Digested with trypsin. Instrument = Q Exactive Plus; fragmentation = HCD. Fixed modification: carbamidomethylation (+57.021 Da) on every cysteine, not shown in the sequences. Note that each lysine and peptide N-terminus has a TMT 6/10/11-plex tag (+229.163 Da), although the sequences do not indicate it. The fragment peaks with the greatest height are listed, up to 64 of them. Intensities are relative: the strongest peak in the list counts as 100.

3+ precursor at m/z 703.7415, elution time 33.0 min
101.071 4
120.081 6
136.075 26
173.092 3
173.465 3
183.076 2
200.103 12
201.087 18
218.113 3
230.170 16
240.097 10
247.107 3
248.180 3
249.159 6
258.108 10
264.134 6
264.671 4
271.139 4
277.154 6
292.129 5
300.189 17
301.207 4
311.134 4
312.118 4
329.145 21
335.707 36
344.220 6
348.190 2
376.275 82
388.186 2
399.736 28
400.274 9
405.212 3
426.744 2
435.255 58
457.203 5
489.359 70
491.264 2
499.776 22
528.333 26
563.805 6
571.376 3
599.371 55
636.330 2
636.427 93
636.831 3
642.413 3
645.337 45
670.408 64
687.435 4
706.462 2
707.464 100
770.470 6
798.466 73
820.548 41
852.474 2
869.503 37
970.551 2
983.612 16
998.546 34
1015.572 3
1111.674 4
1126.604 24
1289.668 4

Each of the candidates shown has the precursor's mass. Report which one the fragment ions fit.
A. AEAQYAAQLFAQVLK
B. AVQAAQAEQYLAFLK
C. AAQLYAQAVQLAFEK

B, sequence AVQAAQAEQYLAFLK. For the b and y ions, the match counts are 3 for A, 17 for B and 3 for C.

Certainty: secure, 99%
Interpreted peaks: y4 at 707.46 | y3 at 636.43 | y1 at 376.28 | b6 at 798.47 | y2 at 489.36 | b5 at 670.41 | b4 at 599.37 | y5 at 820.55 | b7 at 869.50 | b8 at 998.55 | immonium Y at 136.08 | b3 at 528.33 | b9 at 1126.60 | internal-QAE at 329.15 | internal-AE at 201.09 | y6 at 983.61 | tag ion at 230.17 | internal-QA at 200.10 | internal-EQ-H2O at 240.10 | internal-EQ at 258.11 | b2 at 400.27 | internal-YL-CO at 249.16 | internal-QY-CO at 264.13 | immonium F at 120.08 | internal-YL at 277.15 | a6 at 770.47 | internal-QY at 292.13 | internal-QAEQ at 457.20 | y7 at 1111.67 | internal-QAE-H2O at 311.13 | immonium Q at 101.07 | internal-QAA at 271.14 | b10 at 1289.67 | b1 at 301.21 | a5 at 642.41 | internal-QYL at 405.21 | a4 at 571.38 | internal-AE-CO at 173.09 | internal-AE-H2O at 183.08 | internal-YLA at 348.19 | a8 at 970.55 | b7-NH3 at 852.47